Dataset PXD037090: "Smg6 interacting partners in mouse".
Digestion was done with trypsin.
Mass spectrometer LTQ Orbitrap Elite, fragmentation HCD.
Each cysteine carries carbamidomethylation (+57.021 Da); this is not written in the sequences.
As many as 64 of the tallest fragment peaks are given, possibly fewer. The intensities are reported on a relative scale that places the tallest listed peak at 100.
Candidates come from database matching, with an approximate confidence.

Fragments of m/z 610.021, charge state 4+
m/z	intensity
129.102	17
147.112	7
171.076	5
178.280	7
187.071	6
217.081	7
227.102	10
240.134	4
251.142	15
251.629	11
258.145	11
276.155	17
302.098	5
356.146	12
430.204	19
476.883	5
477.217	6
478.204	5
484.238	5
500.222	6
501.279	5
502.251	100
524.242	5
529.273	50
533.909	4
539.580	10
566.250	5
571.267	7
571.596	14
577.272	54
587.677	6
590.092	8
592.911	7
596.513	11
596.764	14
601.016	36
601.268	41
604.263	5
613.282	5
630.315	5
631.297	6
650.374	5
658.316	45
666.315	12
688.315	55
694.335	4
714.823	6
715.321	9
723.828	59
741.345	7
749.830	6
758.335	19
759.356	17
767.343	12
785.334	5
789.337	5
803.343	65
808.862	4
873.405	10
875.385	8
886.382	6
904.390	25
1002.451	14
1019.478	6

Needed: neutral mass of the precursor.
The calculation (m/z − 1.00728) × 4 returns 2436.055 Da.

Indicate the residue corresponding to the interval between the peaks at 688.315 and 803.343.
A difference of 115.028 is observed; it matches aspartate (D), residue mass 115.027.

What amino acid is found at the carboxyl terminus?
Lysine (K)

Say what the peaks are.
y1-18 = 129.102, y1 = 147.112, internal DA = 187.071, internal TD = 217.081, internal EP = 227.102, y4^2 = 251.629, y2-18 = 258.145, y2 = 276.155, internal DGE = 302.098, internal EPE = 356.146, b4 = 430.204, y4-18 = 484.238, a5 = 501.279, y4 = 502.251, b5 = 529.273, y5-18 = 613.282, y5 = 631.297, b6 = 658.316, b12^2 = 666.315, y6 = 688.315, b13-18^2 = 714.823, b13-18^2+i = 715.321, b13^2 = 723.828, b14-18^2 = 758.335, b14^2 = 767.343, y7-18 = 785.334, y7 = 803.343, b15-18^2 = 808.862, b8 = 873.405, b16^2 = 875.385, y8-18 = 886.382, y8 = 904.390, b9 = 1002.451

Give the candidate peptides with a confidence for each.
1. SRDAVETNEKSNDSTDGEPEEK	99%

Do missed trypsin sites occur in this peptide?
The missed-cleavage count is 2, with no cut after R2 and K10.

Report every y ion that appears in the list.
y1, y2, y4, y5, y6, y7 and y8.

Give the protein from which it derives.
B-TFIID TATA-box binding protein associated factor 1 (Btaf1, E9QAE3), residues 223 to 244.